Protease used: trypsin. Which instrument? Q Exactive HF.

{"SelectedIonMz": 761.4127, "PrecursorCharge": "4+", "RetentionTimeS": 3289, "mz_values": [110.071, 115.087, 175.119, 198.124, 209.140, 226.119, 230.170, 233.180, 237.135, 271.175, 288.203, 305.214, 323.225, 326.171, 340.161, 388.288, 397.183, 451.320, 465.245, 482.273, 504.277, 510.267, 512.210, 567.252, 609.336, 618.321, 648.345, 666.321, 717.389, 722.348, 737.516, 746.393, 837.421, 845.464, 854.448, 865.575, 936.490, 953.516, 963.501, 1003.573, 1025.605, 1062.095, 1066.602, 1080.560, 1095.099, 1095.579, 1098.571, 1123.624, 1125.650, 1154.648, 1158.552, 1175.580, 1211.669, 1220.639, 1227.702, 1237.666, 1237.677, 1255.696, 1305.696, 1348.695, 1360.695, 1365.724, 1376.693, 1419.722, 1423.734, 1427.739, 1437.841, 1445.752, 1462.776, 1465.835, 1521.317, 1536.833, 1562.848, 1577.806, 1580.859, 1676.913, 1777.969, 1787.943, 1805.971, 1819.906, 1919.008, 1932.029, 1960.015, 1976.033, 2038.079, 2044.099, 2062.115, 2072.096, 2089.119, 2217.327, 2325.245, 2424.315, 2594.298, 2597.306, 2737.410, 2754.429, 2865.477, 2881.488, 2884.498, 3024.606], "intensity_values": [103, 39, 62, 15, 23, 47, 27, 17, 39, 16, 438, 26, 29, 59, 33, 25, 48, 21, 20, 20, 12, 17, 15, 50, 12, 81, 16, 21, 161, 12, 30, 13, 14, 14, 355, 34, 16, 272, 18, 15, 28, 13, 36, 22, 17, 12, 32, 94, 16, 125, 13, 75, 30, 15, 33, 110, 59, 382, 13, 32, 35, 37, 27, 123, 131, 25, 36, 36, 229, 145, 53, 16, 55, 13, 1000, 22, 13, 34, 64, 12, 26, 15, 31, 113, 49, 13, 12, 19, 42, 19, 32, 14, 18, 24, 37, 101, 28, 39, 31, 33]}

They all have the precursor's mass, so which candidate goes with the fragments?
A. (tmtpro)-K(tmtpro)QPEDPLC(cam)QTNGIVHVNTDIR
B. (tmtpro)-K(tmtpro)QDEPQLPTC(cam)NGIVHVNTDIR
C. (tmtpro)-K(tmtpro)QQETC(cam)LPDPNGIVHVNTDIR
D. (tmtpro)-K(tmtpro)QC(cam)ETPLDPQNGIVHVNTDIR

Answer: D
b and y ions with a match: 14 for A, 14 for B, 15 for C and 23 for D.

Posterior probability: 99%
Interpreted peaks: [(110.07, "immonium H"), (175.12, "y1"), (198.12, "int(PQ-CO)"), (209.14, "int(VH-CO)"), (226.12, "int(PQ)"), (237.14, "int(VH)"), (271.18, "y2-NH3"), (288.20, "y2"), (305.21, "intact tag"), (326.17, "int(PLD)"), (340.16, "int(PQN)"), (397.18, "int(PQNG)"), (504.28, "y4"), (510.27, "int(PQNGI)"), (609.34, "int(PQNGIV)"), (618.32, "y5"), (717.39, "y6"), (737.52, "b1"), (837.42, "y7-NH3"), (854.45, "y7"), (865.58, "b2"), (936.49, "y8-NH3"), (953.52, "y8"), (1025.61, "b3"), (1066.60, "y9"), (1095.10, "b14++"), (1123.62, "y10"), (1154.65, "b4"), (1220.64, "y11-NH3"), (1227.70, "a5"), (1237.67, "y11"), (1237.68, "b5-H2O"), (1255.70, "b5"), (1348.70, "y12-NH3"), (1365.72, "y12"), (1437.84, "a7"), (1445.75, "y13-NH3"), (1462.78, "y13"), (1465.84, "b7"), (1562.85, "b8-H2O"), (1577.81, "y14"), (1580.86, "b8"), (1777.97, "a10"), (1787.94, "y16"), (1805.97, "b10"), (1960.02, "b12-NH3"), (2072.10, "b13-H2O"), (2737.41, "b19-H2O")]